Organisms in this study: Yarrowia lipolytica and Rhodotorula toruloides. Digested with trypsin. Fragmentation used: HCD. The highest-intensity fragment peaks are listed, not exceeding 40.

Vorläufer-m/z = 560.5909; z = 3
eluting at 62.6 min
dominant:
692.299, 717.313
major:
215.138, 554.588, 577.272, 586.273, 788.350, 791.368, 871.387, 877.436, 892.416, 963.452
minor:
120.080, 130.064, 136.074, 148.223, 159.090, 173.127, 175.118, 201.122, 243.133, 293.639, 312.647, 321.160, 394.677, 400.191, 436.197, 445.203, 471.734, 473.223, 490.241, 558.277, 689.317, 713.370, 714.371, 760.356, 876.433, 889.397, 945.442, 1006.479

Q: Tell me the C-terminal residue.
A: R, arginine.

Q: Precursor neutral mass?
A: Evaluating 3 × (m/z − 1.00728) gives 1678.751 Da.

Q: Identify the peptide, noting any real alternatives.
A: RGEGWMATVDSWER
Estimated probability: 0.99
Next best: -

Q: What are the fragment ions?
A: 159.090 = imm W | 173.127 = internal TV-CO | 175.118 = y1 | 201.122 = internal TV | 293.639 = b5²⁺ | 394.677 = b7²⁺ | 400.191 = b4 | 436.197 = b8-H2O²⁺ | 445.203 = b8²⁺ | 490.241 = y3 | 554.588 = prec-H2O³⁺ | 558.277 = a5 | 577.272 = y4 | 586.273 = b5 | 689.317 = a6 | 692.299 = y5 | 717.313 = b6 | 760.356 = a7 | 788.350 = b7 | 791.368 = y6 | 871.387 = b8-H2O | 889.397 = b8 | 892.416 = y7 | 945.442 = y8-H2O | 963.452 = y8

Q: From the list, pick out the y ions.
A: y1, y3, y4, y5, y6, y7 and y8.

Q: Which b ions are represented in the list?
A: b4, b5, b6, b7 and b8.

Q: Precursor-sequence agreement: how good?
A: m/z (calc) = 560.5913; error = -0.8 ppm.

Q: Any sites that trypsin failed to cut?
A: Number missed: 1, directly after R1.